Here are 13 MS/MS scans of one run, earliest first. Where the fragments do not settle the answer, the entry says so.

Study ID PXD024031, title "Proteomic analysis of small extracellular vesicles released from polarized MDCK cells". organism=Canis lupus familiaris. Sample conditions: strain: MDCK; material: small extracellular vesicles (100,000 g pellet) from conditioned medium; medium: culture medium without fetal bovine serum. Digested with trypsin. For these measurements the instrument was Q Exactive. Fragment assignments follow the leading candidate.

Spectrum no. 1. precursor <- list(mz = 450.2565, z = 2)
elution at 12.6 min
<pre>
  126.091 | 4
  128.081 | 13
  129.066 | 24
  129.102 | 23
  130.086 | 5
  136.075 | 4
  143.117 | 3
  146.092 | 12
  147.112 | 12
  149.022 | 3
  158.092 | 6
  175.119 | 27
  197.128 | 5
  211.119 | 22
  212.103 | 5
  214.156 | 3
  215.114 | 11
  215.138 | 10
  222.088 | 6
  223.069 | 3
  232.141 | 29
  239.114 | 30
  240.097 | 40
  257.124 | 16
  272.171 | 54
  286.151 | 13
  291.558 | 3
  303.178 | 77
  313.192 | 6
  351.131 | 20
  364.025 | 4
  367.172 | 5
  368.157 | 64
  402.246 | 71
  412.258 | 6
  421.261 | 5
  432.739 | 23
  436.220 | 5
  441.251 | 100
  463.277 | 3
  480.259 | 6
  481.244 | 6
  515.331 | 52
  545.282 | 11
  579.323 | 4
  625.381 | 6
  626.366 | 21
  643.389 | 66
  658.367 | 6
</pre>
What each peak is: 175.119: y(1), 232.141: y(2), 303.178: y(3), 402.246: y(4), 515.331: y(5), 643.389: y(6), 257.124: b(2), 158.092: y(1)-NH3, 215.114: y(2)-NH3, 286.151: y(3)-NH3, 626.366: y(6)-NH3, 239.114: b(2)-H2O, 240.097: b(2)-NH3, 367.172: b(3)-H2O, 368.157: b(3)-NH3, 480.259: b(4)-H2O, 481.244: b(4)-NH3, 579.323: b(5)-H2O, 441.251: p-H2O(2+), 129.066: AG internal, 412.258: QLVA internal
Assignment: QQQLVAGR, high

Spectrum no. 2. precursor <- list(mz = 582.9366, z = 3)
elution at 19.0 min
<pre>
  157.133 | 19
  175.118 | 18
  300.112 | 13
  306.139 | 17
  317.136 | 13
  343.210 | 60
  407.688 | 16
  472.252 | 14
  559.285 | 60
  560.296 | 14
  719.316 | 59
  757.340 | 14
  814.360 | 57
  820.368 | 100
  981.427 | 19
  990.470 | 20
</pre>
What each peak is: 175.118: y(1), 343.210: y(3), 472.252: y(4), 559.285: y(5), 719.316: y(6), 820.368: y(7), 990.470: y(9), 317.136: b(2), 757.340: b(6), 814.360: b(7), 407.688: b(7)(2+), 300.112: b(2)-NH3, 306.139: b(5)-H2O(2+)
Assignment: C[Carbamidomethyl]RPNTQGLTC[Carbamidomethyl]SEPAR, high

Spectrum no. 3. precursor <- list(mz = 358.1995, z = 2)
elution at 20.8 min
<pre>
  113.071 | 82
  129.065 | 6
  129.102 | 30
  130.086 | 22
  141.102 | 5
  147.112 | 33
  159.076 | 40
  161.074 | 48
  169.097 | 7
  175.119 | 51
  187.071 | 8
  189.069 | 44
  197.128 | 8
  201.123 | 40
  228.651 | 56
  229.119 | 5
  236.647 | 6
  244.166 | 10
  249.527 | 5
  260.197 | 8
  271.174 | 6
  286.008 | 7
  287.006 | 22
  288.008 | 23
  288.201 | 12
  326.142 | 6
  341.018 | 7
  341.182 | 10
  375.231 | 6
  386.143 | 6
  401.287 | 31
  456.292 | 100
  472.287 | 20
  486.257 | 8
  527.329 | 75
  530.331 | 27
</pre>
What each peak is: 175.119: y(1), 288.201: y(2), 456.292: y(4), 228.651: y(4)(2+), 527.329: y(5), 189.069: b(2), 271.174: y(2)-NH3, 161.074: a(2), 141.102: AP-CO internal, 169.097: AP internal
Assignment: GMAPALR, fairly high

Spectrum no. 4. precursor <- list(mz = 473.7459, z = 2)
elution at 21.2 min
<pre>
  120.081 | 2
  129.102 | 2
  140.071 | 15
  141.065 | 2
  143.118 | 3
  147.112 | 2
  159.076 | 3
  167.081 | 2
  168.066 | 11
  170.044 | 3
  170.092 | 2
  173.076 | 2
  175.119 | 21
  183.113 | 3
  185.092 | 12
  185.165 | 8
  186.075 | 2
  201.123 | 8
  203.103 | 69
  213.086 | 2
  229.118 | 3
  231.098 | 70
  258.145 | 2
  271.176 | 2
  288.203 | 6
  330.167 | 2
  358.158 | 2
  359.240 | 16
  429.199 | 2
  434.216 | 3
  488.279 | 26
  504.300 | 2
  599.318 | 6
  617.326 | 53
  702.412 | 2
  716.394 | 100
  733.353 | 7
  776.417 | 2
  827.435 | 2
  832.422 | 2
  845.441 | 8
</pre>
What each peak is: 175.119: y(1), 288.203: y(2), 359.240: y(3), 488.279: y(4), 617.326: y(5), 716.394: y(6), 845.441: y(7), 231.098: b(2), 330.167: b(3), 271.176: y(2)-NH3, 599.318: y(5)-H2O, 213.086: b(2)-H2O, 203.103: a(2), 201.123: EV-CO internal, 229.118: EV internal, 358.158: EVE internal, 429.199: VEEA internal
Assignment: TEVEEAIR, high

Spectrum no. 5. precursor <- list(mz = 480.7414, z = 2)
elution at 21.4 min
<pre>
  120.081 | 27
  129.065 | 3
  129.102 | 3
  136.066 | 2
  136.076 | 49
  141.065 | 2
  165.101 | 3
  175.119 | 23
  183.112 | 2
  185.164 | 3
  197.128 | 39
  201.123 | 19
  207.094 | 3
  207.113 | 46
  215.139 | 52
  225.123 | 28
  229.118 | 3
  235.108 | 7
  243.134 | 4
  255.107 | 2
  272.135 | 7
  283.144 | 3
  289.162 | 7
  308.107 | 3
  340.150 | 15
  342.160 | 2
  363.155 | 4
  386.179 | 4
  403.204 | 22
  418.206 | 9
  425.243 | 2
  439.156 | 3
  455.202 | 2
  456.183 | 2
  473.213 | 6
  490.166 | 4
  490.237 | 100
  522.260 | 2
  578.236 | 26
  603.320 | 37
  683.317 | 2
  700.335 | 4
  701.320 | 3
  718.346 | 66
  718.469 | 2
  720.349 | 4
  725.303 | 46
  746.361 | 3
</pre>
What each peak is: 175.119: y(1), 289.162: y(2), 403.204: y(3), 490.237: y(4), 603.320: y(5), 718.346: y(6), 243.134: b(2), 272.135: y(2)-NH3, 386.179: y(3)-NH3, 473.213: y(4)-NH3, 700.335: y(6)-H2O, 701.320: y(6)-NH3, 225.123: b(2)-H2O, 340.150: b(3)-H2O, 215.139: a(2), 183.112: LS-H2O internal, 201.123: LS internal, 229.118: LD internal
Assignment: ELDLSNNR, high

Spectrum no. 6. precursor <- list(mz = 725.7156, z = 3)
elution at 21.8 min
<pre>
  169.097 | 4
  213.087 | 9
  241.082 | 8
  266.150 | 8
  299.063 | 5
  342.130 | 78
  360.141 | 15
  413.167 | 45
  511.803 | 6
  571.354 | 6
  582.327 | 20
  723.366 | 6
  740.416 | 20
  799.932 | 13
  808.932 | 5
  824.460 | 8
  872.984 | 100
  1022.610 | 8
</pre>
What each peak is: 571.354: y(6), 1022.610: y(10), 511.803: y(10)(2+), 740.416: y(15)(2+), 824.460: y(17)(2+), 872.984: y(18)(2+), 360.141: b(3), 241.082: b(2)-H2O, 342.130: b(3)-H2O, 413.167: b(4)-H2O, 169.097: AP internal, 266.150: APP internal
Assignment: [Acetyl]-SETAPPAPATSTPPEKPAAGKK, fairly high

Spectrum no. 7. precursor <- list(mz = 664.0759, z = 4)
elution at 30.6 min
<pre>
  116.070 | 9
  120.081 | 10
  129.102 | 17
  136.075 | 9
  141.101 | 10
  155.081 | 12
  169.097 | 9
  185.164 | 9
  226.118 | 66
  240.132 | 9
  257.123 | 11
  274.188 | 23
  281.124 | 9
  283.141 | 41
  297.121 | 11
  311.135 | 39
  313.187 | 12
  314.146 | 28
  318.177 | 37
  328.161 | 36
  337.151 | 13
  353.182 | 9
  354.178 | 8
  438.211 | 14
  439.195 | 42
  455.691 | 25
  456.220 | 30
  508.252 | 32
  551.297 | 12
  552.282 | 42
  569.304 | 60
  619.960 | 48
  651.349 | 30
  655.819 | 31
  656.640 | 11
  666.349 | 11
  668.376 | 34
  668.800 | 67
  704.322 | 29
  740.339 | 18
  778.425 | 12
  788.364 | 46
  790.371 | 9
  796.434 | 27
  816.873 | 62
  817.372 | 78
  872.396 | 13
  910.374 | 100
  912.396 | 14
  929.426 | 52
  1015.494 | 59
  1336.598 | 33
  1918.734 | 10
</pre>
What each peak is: 318.177: y(3), 910.374: y(8), 455.691: y(8)(2+), 1336.598: y(13), 668.800: y(13)(2+), 704.322: y(14)(2+), 788.364: y(16)(2+), 816.873: y(17)(2+), 929.426: y(19)(2+), 619.960: y(19)(3+), 328.161: b(3), 456.220: b(4), 569.304: b(5), 668.376: b(6), 796.434: b(7), 129.102: y(1)-H2O, 872.396: y(18)-NH3(2+), 311.135: b(3)-NH3, 438.211: b(4)-H2O, 439.195: b(4)-NH3, 551.297: b(5)-H2O, 552.282: b(5)-NH3, 651.349: b(6)-NH3, 778.425: b(7)-H2O, 141.101: PA-CO internal, 155.081: GP internal, 169.097: PA internal, 226.118: QP internal, 240.132: PAA internal, 257.123: QQ internal, 283.141: PQG internal, 313.187: PSK internal, 354.178: QPQ internal, 136.075: Imm-Y, 817.372: y(17)(2+)+i
Assignment: QAQQIVQPQGPAAGGPSKPGC[Carbamidomethyl]YDNGK, fairly high

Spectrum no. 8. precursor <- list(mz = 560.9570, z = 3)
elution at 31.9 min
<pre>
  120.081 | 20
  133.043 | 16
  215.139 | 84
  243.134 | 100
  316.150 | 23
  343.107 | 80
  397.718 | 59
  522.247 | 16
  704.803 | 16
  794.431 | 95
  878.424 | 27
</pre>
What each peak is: 794.431: y(7), 397.718: y(7)(2+), 243.134: b(2), 215.139: a(2)
Assignment: LELEEATTPQGHTVR, low

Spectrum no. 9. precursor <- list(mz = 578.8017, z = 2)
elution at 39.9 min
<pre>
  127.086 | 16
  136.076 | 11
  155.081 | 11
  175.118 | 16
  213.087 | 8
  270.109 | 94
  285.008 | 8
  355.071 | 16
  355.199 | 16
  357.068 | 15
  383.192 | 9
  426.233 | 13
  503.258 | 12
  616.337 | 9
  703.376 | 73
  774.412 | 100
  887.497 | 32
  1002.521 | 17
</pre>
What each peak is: 175.118: y(1), 503.258: y(4), 616.337: y(5), 703.376: y(6), 774.412: y(7), 887.497: y(8), 1002.521: y(9), 155.081: b(2), 270.109: b(3), 383.192: b(4), 127.086: a(2), 355.199: a(4), 213.087: PD internal
Assignment: GPDLASLQAER, high

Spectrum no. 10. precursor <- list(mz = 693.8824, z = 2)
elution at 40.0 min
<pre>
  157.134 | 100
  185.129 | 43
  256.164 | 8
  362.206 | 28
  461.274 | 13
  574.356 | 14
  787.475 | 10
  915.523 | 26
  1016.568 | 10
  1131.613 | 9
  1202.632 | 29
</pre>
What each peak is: 362.206: y(4), 461.274: y(5), 574.356: y(6), 787.475: y(8), 915.523: y(10), 1016.568: y(11), 1131.613: y(12), 1202.632: y(13), 185.129: b(2), 256.164: b(3), 157.134: a(2)
Assignment: AIADTGANVIVTGGK, high

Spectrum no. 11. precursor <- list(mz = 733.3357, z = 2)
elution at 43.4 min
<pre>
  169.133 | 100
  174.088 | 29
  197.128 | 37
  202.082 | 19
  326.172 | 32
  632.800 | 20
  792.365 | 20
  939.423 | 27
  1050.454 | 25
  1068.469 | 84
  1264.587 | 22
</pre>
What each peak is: 792.365: y(6), 939.423: y(7), 1068.469: y(8), 1264.587: y(10), 632.800: y(10)(2+), 202.082: b(2), 1050.454: y(8)-H2O, 174.088: a(2), 169.133: PV-CO internal, 197.128: PV internal, 326.172: PVE internal
Assignment: NSPVEFEC[Carbamidomethyl]INEK, fairly high

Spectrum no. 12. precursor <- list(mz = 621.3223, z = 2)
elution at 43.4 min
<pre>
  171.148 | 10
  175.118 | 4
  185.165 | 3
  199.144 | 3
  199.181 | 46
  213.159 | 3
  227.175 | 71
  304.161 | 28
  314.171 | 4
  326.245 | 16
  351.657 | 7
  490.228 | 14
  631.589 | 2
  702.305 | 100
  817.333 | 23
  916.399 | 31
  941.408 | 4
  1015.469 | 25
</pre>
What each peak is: 175.118: y(1), 304.161: y(2), 490.228: y(4), 702.305: y(6), 351.657: y(6)(2+), 817.333: y(7), 916.399: y(8), 1015.469: y(9), 227.175: b(2), 326.245: b(3), 199.181: a(2), 171.148: VV-CO internal, 185.165: LV-CO internal, 199.144: VV internal, 213.159: LV internal, 314.171: VVD internal
Assignment: LLVVDPDADER, high

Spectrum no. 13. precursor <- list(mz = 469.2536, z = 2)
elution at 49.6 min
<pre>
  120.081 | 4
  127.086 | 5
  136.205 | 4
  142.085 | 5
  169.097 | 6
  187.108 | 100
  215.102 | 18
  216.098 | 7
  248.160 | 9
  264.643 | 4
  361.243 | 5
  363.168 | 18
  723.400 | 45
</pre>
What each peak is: 248.160: y(2), 361.243: y(3), 723.400: y(6), 215.102: b(2), 187.108: a(2), 216.098: TN internal, 363.168: TNF internal, 120.081: Imm-F
Assignment: DVTNFLTK, fairly high